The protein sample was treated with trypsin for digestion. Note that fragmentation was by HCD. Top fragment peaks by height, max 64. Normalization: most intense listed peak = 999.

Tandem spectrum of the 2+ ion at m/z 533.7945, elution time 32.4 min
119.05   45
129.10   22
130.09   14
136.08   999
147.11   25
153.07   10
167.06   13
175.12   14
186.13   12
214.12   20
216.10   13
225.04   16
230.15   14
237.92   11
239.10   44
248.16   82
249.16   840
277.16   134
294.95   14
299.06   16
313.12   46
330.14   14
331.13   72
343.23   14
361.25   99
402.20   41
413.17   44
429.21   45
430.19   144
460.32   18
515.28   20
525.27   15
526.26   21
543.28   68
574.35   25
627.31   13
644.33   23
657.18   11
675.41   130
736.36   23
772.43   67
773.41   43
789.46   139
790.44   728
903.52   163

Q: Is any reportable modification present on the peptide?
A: Affirmative: deamidation on N3.

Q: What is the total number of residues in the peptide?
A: Residue count: 9.

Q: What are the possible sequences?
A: YLN(+0.98)TNVITK [almost certain]

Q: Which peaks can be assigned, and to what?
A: 129.10: y1-H2O, 130.09: y1-NH3, 136.08: imm(Y), 147.11: y1, 186.13: int. NV-CO, 214.12: int. NV, 216.10: int. TN, 230.15: y2-H2O, 248.16: y2, 249.16: a2, 277.16: b2, 313.12: int. N(+0.98)TN-H2O, 331.13: int. N(+0.98)TN, 343.23: y3-H2O, 361.25: y3, 430.19: int. N(+0.98)TNV, 460.32: y4, 574.35: y5, 675.41: y6, 772.43: y7-H2O, 773.41: y7-NH3, 790.44: y7, 903.52: y8

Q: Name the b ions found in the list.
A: b2.

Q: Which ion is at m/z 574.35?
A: The ion at m/z 574.35 is y5, corresponding to the last 5 residues (NVITK), charge 1+.